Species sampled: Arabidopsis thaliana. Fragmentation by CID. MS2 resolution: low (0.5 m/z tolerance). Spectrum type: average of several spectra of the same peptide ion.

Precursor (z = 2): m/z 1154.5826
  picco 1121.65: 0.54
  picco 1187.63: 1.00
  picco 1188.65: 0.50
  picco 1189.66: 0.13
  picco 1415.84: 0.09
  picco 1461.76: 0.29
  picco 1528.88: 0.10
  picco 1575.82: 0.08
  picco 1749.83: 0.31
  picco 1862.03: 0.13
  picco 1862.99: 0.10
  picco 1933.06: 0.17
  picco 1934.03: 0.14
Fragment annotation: [(1187.63, "y10"), (1461.76, "y12"), (1862.03, "y16"), (1933.06, "y17"), (1121.65, "b8"), (1188.65, "y10 M+1"), (1862.99, "y16 M+1"), (1934.03, "y17 M+1")]
Ranked matches:
1. (itraq8)-AAISSLNC(cam)PPVITEESC(cam)R: uncertain